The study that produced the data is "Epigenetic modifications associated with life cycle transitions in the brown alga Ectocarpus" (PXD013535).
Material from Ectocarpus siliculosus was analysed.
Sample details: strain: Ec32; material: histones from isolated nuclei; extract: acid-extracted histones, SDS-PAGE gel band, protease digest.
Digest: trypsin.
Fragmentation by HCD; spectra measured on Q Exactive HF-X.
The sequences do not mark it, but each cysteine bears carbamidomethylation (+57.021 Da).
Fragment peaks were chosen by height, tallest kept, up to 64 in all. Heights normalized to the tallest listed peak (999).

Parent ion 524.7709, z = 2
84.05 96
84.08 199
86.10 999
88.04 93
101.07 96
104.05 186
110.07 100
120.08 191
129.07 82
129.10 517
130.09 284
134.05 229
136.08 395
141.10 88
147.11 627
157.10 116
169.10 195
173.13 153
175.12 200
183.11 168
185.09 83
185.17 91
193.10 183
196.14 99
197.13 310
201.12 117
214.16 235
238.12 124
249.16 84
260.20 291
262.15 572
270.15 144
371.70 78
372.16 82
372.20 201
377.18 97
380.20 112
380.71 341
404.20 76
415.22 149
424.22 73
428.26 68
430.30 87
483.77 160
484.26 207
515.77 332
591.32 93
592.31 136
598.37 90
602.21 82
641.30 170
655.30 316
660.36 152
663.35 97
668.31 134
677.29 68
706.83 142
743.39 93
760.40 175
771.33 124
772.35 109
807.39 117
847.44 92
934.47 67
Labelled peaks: y1 (147.11); y2 (260.20); y4 (430.30); y6 (660.36); y7 (807.39); y7^2+ (404.20); y1-H2O (129.10); y1-NH3 (130.09); y7-CH4SO (743.39); y7-CH4SO^2+ (372.20); b3-NH3 (372.16); b5-NH3 (602.21); b7-H2O (771.33); a1 (101.07); a2 (214.16); precursor-H2O^2+ (515.77); imm. Q-NH3 (84.05); imm. K-NH3 (84.08); imm. L/I (86.10); imm. D (88.04); imm. M (104.05)
Putative IDs:
  QIM[+15.9949]DDAVIK, probability 0.99
Molecular formula: C44H77N11O16S; Explained intensity: 43%; Backbone bonds with an ion: 5 of 8; Taxon: Ectocarpus siliculosus; Neutral mass: 1047.527 Da; Residues whose order the peaks leave open: Q1-I2, A6-V7